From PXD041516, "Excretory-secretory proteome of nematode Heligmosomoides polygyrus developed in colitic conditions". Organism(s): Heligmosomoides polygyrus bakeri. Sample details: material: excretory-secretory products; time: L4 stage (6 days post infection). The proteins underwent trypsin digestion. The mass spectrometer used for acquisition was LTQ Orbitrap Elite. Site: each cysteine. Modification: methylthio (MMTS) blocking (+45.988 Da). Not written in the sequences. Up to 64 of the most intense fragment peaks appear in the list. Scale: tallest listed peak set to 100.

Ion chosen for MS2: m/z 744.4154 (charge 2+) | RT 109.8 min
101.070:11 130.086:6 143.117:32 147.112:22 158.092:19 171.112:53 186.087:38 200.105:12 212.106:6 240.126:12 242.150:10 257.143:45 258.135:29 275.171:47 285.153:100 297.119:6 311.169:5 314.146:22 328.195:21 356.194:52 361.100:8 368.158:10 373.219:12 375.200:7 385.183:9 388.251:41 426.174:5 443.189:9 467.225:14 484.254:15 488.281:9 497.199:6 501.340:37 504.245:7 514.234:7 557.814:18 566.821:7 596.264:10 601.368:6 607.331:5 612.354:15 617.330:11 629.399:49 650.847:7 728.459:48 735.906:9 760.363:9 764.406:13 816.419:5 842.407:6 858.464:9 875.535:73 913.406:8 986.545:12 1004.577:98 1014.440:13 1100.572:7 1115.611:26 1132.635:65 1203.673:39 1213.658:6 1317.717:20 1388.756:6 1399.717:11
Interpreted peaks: 147.112 y(1)+ +K, 275.171 y(2)+ +Q, 501.340 y(4)+ +LI, 629.399 y(5)+ +Q, 875.535 y(7)+ +FV, 1004.577 y(8)+ +E, 1132.635 y(9)+ +Q, 566.821 y(9)++, 1203.673 y(10)+ +A, 1317.717 y(11)+ +N, 1388.756 y(12)+ +A, 171.112 b(2)+ +VA, 285.153 b(3)+ +N, 356.194 b(4)+ +A, 484.254 b(5)+ +Q, 760.363 b(7)+ +EF, 1100.572 b(10)+ +VQL, 1213.658 b(11)+ +I, 130.086 y(1)-NH3+, 1115.611 y(9)-NH3+, 557.814 y(9)-H2O++, 650.847 y(11)-NH3++, 467.225 b(5)-NH3+, 596.264 b(6)-NH3+, 842.407 b(8)-NH3+, 143.117 a(2)+, 735.906 precursor-NH3++, 158.092 AN-CO internal, 186.087 AN internal, 242.150 QL internal, 314.146 NAQ internal, 375.200 FVQ internal, 385.183 ANAQ internal, 443.189 NAQE internal, 504.245 QEFV internal, 101.070 imm(Q)
Hits:
  VANAQEFVQLIQK: 0.99
Modifications: none | Chemical formula: C67H110N18O20 | Bond coverage: 12 of 12 | Protein: TipAS domain-containing protein (HPBE_LOCUS325, A0A3P7U868) | Protein's organism: Heligmosomoides polygyrus | Measured neutral mass: 1486.816 Da | Residues whose order the peaks leave open: none